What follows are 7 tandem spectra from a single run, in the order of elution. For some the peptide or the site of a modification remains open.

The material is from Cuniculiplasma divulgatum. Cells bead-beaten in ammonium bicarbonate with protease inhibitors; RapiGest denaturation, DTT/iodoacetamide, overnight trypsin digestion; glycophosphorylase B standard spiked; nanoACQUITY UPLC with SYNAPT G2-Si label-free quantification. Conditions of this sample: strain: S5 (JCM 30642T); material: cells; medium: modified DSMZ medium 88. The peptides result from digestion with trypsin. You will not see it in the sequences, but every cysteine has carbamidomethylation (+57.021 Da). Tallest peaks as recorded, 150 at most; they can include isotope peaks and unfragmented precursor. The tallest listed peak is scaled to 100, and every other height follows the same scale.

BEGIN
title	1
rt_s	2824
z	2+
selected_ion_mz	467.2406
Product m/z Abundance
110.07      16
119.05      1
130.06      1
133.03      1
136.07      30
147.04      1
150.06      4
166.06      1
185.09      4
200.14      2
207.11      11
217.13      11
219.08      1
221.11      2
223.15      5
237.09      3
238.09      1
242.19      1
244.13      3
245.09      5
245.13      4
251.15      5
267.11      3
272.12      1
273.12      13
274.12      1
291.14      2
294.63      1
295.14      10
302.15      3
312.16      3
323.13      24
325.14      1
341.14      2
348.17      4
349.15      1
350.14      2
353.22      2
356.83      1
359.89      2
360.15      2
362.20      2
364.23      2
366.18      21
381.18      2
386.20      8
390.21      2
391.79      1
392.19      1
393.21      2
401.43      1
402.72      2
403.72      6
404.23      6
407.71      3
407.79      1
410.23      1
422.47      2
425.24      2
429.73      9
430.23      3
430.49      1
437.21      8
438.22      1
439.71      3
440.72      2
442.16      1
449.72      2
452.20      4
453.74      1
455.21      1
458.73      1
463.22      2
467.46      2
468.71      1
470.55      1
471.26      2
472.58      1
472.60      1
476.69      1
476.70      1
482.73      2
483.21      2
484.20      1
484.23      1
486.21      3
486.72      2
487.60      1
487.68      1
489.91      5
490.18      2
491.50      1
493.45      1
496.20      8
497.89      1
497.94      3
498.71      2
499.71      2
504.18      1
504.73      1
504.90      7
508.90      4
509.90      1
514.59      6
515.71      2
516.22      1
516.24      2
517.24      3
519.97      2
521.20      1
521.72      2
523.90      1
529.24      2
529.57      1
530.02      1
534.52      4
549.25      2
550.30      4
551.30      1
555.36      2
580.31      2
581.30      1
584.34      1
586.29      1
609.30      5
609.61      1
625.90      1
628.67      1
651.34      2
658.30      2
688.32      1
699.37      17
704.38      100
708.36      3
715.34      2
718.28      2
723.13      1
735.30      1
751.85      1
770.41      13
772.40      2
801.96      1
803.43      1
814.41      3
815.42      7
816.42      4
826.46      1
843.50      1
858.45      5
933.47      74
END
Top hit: YADIHITT
Conf.: 65%
Alternative assignments: none of these 35%
Peak identities: {"136.07": "Imm-Y", "207.11": "a2", "221.11": "y2", "350.14": "b3", "407.71": "b7++", "458.73": "precursor-NH3++", "463.22": "b4", "471.26": "y4", "584.34": "y5", "699.37": "y6", "770.41": "y7", "814.41": "b7", "933.47": "precursor"}

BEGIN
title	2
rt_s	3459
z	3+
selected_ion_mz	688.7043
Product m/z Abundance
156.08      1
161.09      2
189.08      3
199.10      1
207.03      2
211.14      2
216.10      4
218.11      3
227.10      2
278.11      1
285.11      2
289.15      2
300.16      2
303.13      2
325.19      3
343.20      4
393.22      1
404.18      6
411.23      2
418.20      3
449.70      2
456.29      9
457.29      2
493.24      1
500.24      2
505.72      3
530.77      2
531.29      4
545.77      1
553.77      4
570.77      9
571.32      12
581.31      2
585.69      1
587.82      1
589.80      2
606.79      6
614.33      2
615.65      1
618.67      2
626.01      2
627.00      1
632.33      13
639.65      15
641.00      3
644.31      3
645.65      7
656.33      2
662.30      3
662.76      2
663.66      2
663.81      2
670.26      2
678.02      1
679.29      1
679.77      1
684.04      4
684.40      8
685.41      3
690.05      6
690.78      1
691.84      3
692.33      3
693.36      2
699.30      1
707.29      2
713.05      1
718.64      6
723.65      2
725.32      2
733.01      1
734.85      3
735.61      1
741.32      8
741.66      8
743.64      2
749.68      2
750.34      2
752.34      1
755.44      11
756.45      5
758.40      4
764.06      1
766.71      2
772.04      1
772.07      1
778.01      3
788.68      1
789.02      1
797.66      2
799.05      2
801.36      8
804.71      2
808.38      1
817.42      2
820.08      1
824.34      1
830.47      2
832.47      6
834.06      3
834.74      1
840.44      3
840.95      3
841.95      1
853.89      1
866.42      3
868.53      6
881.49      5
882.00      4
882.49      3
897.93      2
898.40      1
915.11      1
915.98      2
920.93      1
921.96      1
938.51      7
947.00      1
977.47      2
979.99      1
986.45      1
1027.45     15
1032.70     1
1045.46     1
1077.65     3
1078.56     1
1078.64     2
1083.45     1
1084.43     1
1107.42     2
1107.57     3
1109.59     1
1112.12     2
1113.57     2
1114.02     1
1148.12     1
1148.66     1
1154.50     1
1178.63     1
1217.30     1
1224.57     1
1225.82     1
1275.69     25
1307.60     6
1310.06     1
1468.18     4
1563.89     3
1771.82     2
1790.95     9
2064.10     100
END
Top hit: no reliable match

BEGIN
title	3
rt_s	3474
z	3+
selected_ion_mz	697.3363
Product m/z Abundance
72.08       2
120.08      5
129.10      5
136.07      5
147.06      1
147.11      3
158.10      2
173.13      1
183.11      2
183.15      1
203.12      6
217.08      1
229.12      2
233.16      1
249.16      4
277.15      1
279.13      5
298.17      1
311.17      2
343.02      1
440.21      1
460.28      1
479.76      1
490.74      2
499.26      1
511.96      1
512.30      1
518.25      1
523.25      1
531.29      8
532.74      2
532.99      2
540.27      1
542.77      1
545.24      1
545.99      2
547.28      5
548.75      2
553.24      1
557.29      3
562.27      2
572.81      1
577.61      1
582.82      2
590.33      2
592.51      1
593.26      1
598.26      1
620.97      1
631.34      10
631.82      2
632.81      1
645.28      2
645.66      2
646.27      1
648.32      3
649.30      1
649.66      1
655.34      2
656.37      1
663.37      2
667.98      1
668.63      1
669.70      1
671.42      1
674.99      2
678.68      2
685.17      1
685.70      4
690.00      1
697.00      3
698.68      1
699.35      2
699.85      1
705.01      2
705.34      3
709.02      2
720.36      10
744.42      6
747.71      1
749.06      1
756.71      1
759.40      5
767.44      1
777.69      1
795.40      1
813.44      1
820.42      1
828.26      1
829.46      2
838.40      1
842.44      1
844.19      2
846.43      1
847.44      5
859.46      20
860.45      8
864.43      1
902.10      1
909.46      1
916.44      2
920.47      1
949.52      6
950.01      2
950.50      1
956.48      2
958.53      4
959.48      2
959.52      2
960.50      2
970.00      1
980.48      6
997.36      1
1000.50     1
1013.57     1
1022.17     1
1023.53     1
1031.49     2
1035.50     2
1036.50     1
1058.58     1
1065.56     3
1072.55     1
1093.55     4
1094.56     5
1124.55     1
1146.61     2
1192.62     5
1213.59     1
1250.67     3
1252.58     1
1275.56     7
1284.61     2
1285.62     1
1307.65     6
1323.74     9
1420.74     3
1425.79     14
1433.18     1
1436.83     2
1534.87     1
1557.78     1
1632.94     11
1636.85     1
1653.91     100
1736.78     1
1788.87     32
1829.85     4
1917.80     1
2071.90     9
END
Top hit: NGNQPSSSNKDTDIVRDNK at M+1
Conf.: 70%
Alternative assignments: N[Deamidated]GNQPSSSNKDTDIVRDNK 10%; none of these 20%
A deamidated peptide is hard to tell from a heavier isotope of the unmodified one.
Peak identities (first sequence): {"72.08": "Imm-V", "129.10": "y1-H2O", "147.11": "y1", "631.34": "y5", "744.42": "y6", "838.40": "y15++", "842.44": "y7-NH3", "859.46": "y7", "860.45": "y7 M+1", "960.50": "y8"}

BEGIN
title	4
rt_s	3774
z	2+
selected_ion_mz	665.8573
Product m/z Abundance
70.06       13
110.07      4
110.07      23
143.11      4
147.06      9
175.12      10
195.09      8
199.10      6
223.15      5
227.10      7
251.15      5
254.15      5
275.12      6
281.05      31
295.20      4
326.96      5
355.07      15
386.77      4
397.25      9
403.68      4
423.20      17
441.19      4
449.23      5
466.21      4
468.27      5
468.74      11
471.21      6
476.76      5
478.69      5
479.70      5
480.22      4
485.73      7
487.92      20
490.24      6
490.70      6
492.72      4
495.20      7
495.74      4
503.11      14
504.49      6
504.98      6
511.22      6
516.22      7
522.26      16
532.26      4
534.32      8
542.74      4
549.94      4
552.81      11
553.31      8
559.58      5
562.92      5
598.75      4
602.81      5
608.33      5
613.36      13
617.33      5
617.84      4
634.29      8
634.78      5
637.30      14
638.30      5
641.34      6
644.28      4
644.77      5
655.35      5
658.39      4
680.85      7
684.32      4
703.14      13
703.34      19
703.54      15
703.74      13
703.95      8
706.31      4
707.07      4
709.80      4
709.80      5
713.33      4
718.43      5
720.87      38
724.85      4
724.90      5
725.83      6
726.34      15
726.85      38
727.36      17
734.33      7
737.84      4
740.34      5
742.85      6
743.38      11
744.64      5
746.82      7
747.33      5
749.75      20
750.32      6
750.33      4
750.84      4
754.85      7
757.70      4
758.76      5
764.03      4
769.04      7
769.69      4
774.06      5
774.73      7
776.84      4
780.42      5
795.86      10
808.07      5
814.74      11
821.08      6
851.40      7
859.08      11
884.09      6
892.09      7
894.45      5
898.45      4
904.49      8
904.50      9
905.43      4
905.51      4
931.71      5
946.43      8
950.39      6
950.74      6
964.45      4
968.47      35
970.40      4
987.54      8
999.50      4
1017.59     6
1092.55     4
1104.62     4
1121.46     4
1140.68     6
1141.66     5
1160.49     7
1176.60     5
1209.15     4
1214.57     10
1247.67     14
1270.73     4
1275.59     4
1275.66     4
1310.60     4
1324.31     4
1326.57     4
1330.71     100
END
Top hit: PESLGEAIHHLK
Conf.: 65%
Alternative assignments: none of these 35%
Peak identities: {"110.07": "Imm-H", "199.10": "a2", "227.10": "b2", "397.25": "y3", "534.32": "y4", "552.81": "y10++", "608.33": "y11-H2O++", "617.33": "y11++", "684.32": "b7", "718.43": "y6", "904.50": "y8", "905.51": "y8 M+1", "1017.59": "y9", "1104.62": "y10", "1330.71": "precursor"}

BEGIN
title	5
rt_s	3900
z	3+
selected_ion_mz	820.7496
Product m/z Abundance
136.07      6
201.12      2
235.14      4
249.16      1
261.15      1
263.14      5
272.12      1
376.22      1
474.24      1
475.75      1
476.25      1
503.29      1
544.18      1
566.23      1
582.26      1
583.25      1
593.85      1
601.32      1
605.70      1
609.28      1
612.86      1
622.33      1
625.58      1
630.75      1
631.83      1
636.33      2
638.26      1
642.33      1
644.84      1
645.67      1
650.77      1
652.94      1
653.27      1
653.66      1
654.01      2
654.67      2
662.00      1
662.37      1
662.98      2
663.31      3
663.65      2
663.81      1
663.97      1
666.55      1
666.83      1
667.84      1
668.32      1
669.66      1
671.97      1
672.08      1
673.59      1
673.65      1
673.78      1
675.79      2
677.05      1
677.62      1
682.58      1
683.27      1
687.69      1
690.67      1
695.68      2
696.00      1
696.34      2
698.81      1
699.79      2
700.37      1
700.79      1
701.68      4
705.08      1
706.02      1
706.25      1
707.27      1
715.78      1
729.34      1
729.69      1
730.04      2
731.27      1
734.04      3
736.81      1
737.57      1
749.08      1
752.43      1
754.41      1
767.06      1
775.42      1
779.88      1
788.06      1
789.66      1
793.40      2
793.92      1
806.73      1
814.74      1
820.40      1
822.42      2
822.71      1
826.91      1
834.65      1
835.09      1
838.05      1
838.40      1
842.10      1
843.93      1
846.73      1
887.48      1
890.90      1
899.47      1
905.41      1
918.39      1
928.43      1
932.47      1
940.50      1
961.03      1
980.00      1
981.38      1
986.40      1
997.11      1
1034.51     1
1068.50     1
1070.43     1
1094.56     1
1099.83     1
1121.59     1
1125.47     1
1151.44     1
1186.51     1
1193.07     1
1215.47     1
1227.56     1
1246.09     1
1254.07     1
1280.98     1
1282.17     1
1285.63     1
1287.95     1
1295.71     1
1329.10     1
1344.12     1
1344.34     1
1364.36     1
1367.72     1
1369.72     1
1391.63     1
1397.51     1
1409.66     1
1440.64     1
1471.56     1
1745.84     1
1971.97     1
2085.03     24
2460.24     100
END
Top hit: VYIN[Deamidated]GDLVGYHEDPIGLTNTIR
Conf.: 40%
Alternative assignments: none of these 60%
Peak identities: {"235.14": "a2", "263.14": "b2", "376.22": "b3", "503.29": "y4", "663.31": "b6", "695.68": "y19+++", "793.40": "y14++", "814.74": "precursor-H2O+++", "899.47": "y16++", "932.47": "b9", "1034.51": "y19-NH3++", "2085.03": "y19", "2460.24": "precursor"}

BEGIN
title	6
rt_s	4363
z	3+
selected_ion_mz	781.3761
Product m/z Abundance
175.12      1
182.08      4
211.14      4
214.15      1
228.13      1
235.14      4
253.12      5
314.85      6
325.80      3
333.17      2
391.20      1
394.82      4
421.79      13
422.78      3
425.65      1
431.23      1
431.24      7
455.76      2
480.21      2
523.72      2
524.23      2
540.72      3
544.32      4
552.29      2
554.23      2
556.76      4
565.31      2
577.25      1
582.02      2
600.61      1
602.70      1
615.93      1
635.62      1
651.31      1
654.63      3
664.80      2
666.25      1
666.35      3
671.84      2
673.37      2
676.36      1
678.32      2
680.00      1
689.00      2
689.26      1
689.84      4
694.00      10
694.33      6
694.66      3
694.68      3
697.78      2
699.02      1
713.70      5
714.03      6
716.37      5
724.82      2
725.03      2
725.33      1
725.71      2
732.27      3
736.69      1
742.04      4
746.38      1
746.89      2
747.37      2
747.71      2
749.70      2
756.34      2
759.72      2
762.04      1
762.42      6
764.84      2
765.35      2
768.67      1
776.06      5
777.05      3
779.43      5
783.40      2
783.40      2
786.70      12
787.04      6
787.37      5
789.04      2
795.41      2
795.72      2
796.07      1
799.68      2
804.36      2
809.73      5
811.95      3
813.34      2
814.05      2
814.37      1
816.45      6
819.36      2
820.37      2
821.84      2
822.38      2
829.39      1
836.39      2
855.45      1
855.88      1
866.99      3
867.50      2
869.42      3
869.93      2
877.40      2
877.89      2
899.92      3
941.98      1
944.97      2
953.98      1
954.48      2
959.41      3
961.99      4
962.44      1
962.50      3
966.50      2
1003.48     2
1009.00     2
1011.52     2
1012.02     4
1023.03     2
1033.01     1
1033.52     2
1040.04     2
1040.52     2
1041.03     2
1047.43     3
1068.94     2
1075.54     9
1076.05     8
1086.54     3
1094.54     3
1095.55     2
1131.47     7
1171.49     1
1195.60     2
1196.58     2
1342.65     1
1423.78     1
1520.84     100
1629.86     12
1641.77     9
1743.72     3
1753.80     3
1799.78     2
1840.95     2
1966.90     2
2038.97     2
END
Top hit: VYINVPQDIMGSVTNEIQQR with a potassium ion in place of a proton (+37.956 Da); the site is not settled
Conf.: 25%
Alternative assignments: none of these 75%
Peak identities: {"175.12": "y1", "235.14": "a2", "431.24": "y3", "544.32": "y4", "673.37": "y5", "694.00": "y18+++", "694.33": "y18+++ M+1", "756.34": "y13-NH3++", "764.84": "y13++", "820.37": "y14-NH3++", "877.40": "y15++", "1040.52": "y18++", "1753.80": "y15", "1966.90": "y17"}

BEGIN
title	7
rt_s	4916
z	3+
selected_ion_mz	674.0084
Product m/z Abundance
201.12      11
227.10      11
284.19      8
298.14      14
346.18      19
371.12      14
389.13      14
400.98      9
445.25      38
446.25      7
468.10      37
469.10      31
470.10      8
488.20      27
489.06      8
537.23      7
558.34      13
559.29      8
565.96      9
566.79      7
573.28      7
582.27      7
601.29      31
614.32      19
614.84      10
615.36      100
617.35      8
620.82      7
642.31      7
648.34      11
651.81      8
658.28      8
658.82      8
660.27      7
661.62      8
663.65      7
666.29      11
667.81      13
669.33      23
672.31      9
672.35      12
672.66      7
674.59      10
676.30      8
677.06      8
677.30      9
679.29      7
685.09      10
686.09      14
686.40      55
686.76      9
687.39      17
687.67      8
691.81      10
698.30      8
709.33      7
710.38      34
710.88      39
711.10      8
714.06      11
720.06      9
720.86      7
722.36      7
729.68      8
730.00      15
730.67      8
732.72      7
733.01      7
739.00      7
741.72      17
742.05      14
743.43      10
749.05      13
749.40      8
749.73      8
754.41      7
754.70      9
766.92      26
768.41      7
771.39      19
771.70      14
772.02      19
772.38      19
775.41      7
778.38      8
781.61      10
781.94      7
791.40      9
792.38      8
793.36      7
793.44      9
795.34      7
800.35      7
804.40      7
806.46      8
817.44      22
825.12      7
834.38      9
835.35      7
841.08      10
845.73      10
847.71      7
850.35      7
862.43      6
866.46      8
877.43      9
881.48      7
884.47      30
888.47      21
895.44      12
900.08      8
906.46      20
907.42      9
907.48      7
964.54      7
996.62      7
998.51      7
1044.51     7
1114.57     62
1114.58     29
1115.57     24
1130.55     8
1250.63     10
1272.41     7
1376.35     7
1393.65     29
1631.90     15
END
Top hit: no confident match